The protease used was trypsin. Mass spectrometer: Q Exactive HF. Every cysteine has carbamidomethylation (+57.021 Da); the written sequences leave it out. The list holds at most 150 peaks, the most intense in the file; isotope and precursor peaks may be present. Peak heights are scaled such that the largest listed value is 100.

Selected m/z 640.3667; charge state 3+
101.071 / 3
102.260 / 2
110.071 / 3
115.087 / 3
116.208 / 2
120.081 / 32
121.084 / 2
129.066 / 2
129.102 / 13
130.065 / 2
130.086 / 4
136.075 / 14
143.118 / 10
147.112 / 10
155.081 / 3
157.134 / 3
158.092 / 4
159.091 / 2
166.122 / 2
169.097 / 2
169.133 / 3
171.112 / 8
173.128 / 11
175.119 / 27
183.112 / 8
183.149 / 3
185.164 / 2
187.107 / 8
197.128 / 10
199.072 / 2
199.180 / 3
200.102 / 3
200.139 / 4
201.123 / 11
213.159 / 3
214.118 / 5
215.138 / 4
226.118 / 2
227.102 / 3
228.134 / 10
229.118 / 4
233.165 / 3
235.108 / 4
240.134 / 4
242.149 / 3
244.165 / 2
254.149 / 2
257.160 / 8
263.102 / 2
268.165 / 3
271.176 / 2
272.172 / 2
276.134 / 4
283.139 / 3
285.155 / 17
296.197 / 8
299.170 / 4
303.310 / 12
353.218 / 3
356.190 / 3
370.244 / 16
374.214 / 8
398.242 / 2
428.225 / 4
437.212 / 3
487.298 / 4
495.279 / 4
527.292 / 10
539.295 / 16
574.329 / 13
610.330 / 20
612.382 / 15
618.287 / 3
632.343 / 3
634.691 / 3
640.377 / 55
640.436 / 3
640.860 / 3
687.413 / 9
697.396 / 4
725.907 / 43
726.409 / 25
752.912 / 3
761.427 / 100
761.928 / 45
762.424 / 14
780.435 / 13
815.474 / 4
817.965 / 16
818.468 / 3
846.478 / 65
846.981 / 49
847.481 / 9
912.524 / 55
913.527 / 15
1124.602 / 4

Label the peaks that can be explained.
175.119 = y1; 374.214 = y4; 487.298 = y5; 574.329 = y6; 687.413 = y7; 815.474 = y8; 912.524 = y9; 1124.602 = y11; 697.396 = y13++; 725.907 = y14++; 761.427 = y15++; 817.965 = y16++; 846.478 = y17++; 129.066 = b2; 228.134 = b3; 285.155 = b4; 398.242 = b5; 158.092 = y1-NH3; 632.343 = y12-NH3++; 752.912 = y15-NH3++; 495.279 = b11-H2O++; 101.071 = a2; 200.139 = a3; 257.160 = a4; 370.244 = a5; 634.691 = parent-NH3+++; 143.118 = int(GI-CO); 171.112 = int(GI); 173.128 = int(LS-CO); 183.112 = int(LS-H2O); 200.102 = int(GAA); 201.123 = int(LS); 214.118 = int(GVG); 226.118 = int(PQ); 242.149 = int(QL); 299.170 = int(GIAG); 726.409 = y14++ iso1; 761.928 = y15++ iso1; 762.424 = y15++ iso2; 818.468 = y16++ iso1; 846.981 = y17++ iso1; 847.481 = y17++ iso2; 913.527 = y9 iso1

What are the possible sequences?
AGVGIAGIRPDPQLSLGAAR - 0.99

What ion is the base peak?
For m/z 761.427, the assignment is y15++: the last 15 residues (AGIRPDPQLSLGAAR), charge 2+.

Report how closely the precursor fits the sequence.
Using the theoretical m/z of 640.3656, one obtains an error of +1.8 ppm.

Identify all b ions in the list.
b2, b3, b4 and b5.